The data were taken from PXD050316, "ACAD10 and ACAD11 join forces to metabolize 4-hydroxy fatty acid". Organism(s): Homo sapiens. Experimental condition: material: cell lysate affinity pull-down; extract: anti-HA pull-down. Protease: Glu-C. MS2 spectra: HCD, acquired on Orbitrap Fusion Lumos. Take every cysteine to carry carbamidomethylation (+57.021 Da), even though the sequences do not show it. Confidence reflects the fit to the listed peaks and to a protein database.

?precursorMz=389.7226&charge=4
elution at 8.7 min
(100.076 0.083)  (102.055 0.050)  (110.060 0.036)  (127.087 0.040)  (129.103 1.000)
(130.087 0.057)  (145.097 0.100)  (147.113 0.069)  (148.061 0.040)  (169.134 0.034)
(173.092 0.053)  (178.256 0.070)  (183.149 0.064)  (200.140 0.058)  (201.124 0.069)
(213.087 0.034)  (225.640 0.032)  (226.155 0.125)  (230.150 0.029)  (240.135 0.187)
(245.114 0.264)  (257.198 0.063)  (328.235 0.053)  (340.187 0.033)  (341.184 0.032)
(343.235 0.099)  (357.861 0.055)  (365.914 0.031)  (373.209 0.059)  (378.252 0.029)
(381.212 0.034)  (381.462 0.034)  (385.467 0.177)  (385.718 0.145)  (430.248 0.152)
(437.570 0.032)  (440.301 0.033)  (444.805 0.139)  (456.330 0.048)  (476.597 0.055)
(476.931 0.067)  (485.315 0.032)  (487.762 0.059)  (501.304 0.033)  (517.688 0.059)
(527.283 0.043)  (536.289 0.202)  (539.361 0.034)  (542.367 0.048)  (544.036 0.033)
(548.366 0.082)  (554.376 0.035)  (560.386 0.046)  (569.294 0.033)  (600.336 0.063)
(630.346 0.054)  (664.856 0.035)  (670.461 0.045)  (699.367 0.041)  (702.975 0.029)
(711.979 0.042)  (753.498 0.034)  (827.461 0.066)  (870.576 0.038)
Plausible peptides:
1. KVEKPDTKEKKPE [high]
PTMs: none; Molecular formula: C68H118N18O23; Explained intensity: 33%; From protein: Large ribosomal subunit protein eL6 (RPL6, Q02878); Protein positions: 5-17; Precursor neutral mass: 1554.861 Da
Matched peaks: {"y1": 148.061, "y2": 245.114, "y3": 373.209, "y4": 501.304, "y5": 630.346, "y7²⁺": 430.248, "y8²⁺": 487.762, "y9²⁺": 536.289, "y9³⁺": 357.861, "y10²⁺": 600.336, "y11²⁺": 664.856, "y12³⁺": 476.597, "y9-H2O²⁺": 527.283, "b3-NH3": 340.187, "precursor-NH3⁴⁺": 385.467, "internal KPD": 341.184, "internal PDTKEK": 699.367, "Imm-E": 102.055, "precursor-NH3⁴⁺ isotope": 385.718, "y12³⁺ isotope": 476.931}